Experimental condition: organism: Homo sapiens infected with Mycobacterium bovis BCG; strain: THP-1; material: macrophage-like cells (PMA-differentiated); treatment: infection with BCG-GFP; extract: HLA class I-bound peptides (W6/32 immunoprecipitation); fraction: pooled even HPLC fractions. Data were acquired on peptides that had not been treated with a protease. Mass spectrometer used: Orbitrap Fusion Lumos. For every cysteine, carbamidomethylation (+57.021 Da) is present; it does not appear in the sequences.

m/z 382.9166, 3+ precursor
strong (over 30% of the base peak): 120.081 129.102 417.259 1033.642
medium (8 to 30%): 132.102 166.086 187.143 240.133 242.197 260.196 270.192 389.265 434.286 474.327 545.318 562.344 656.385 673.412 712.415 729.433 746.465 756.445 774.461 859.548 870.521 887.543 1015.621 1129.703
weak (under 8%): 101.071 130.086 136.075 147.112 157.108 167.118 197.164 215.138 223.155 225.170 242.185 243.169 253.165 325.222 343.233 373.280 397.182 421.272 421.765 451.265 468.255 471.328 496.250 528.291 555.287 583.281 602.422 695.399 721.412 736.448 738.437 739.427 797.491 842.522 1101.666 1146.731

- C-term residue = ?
  The residue is leucine or isoleucine (L/I).

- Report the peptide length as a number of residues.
  9 residues long.

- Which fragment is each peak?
  y1 +L	132.10
y2 +K	260.20
y3 +L	373.28
y3^2+	187.14
y4 +T	474.33
y5 +K	602.42
b2 +RL	270.19
b3 +F	417.26
b4 +Q	545.32
b5 +K	673.41
b6 +T	774.46
b7 +L	887.54
y2-H2O	242.19
y2-NH3	243.17
b2-NH3	253.17
b4-NH3	528.29
b5-NH3	656.39
b6-H2O	756.45
b7-NH3	870.52
a2	242.20
a3	389.27
a6	746.47
a7	859.55
parent	1146.73
internal TL	215.14
internal KTL-H2O	325.22
internal KTL	343.23
internal KTLK	471.33
immonium Q	101.07
immonium F	120.08

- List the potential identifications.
  RLFQKTLKL (prob. 99%)

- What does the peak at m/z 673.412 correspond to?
  Assignment for m/z 673.412: b5, i.e. the first 5 residues (RLFQK), charge 1+.

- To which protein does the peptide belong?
  FIGNL1-interacting regulator of recombination and mitosis (FIRRM, Q9NSG2, Homo sapiens), residues 240 to 248.

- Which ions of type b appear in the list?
  b2, b3, b4, b5, b6 and b7.

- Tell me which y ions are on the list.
  y1, y2, y3, y4 and y5.